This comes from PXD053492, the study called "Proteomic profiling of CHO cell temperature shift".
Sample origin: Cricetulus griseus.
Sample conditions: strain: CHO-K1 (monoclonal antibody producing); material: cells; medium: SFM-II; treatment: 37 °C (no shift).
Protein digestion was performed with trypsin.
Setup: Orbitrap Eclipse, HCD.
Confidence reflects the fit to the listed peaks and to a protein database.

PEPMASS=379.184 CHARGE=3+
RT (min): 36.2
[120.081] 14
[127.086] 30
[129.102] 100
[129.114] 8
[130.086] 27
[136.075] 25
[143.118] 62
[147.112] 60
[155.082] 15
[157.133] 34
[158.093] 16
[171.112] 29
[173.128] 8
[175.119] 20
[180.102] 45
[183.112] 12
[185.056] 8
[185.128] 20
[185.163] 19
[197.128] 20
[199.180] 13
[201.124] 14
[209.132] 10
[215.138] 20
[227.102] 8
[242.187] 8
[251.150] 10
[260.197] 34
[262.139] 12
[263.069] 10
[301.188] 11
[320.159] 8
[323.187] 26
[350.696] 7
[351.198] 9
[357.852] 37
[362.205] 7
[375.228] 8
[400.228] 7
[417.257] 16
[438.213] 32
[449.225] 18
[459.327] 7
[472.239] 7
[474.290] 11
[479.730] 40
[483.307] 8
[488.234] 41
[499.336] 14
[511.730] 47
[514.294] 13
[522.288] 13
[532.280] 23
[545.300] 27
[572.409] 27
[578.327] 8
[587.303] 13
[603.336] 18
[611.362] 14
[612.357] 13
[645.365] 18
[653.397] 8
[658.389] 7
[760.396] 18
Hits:
  LM(ox)DDLDRNK, probability 99%
Elemental formula: C45H78N14O18S; Bond coverage: 7 of 8; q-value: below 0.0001; Measured neutral mass: 1134.530 Da; Residues whose order the peaks leave open: R7-N8
What each peak is: {"129.10": "y1-H2O", "147.11": "y1", "511.73": "y8 2+", "479.73": "y8-CH4SO 2+", "357.85": "p-CH4SO 3+", "438.21": "y7 2+", "130.09": "y1-NH3", "323.19": "y5 2+", "532.28": "y4", "197.13": "b2-CH4SO", "645.37": "y5", "760.40": "y6", "417.26": "y3", "209.13": "y3 2+", "129.11": "immonium R", "400.23": "y3-NH3"}